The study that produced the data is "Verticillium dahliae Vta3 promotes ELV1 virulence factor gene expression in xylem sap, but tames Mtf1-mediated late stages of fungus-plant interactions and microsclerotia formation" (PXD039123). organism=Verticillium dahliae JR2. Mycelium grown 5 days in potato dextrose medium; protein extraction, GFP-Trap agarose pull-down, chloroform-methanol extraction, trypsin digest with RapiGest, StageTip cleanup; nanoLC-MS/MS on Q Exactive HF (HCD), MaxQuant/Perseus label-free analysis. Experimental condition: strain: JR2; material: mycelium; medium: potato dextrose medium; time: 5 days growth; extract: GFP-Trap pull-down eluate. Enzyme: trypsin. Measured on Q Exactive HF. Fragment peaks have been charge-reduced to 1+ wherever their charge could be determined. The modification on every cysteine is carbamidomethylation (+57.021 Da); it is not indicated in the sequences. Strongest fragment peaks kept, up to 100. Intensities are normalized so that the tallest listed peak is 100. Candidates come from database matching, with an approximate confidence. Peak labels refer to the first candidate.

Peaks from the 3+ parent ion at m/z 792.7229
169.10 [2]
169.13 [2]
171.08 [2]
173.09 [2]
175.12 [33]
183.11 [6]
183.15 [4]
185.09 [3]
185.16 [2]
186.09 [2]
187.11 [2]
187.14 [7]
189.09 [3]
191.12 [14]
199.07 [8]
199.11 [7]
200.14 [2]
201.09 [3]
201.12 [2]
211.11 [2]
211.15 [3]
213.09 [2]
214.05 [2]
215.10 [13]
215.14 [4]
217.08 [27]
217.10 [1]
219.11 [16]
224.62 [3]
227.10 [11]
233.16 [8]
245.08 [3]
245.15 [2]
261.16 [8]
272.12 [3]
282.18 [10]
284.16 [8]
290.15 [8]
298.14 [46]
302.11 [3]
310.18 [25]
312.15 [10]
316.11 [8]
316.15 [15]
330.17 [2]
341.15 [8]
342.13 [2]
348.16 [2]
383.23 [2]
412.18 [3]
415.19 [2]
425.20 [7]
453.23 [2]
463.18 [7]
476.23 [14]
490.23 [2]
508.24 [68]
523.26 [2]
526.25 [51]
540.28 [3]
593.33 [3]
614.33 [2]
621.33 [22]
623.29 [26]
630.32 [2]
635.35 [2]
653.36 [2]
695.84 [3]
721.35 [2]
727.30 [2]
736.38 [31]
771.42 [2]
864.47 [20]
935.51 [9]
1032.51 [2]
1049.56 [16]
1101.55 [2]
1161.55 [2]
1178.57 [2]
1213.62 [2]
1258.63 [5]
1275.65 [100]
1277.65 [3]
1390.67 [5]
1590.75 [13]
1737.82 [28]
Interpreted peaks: 173.09 is int(AE-CO) | 175.12 is y1 | 183.11 is a2 | 185.09 is int(DP-CO) | 186.09 is int(NA) | 187.11 is int(VD-CO) | 187.14 is int(TL-CO) | 189.09 is int(DT-CO) | 191.12 is int(FA-CO) | 199.07 is int(DT-H2O) | 199.11 is int(PE-CO) | 200.14 is int(AK) | 201.09 is int(AE) | 211.11 is b2 | 213.09 is int(DP) | 215.10 is int(VD) | 215.14 is int(TL) | 217.08 is int(DT) | 219.11 is int(FA) | 227.10 is int(PE) | 233.16 is int(LF-CO) | 245.08 is int(ED) | 261.16 is int(LF) | 282.18 is a3 | 290.15 is y2 | 298.14 is int(VDT-H2O) | 302.11 is int(WD) | 310.18 is b3 | 312.15 is y4++ | 316.11 is int(AED) | 316.15 is int(VDT) | 330.17 is int(DTL) | 341.15 is int(PEN) | 342.13 is int(EDP) | 348.16 is int(FAE) | 412.18 is int(PENA) | 425.20 is b4 | 463.18 is int(FAED) | 476.23 is y3 | 508.24 is b5-H2O | 526.25 is b5 | 540.28 is int(PENAK) | 621.33 is b6-H2O | 623.29 is y4 | 653.36 is int(PENAKL) | 695.84 is y11++ | 736.38 is y5 | 864.47 is y6 | 935.51 is y7 | 1032.51 is y8-NH3 | 1049.56 is y8 | 1161.55 is y9-NH3 | 1178.57 is y9 | 1258.63 is y10-NH3 | 1275.65 is y10 | 1390.67 is y11 | 1590.75 is y13 | 1737.82 is y14
Candidate sequences: {"[-17.0265]-QVVDTLFAEDPENAKLFWDR": "confident"}
Mods: cyclisation to pyroglutamate on the N-terminus
Matched intensity: 92%
Bond coverage: 17 of 19
Protein: Cupin type-1 domain-containing protein (BJF96_g6168, A0A2J8DTG0)
Location: 420-439
Organism: Verticillium dahliae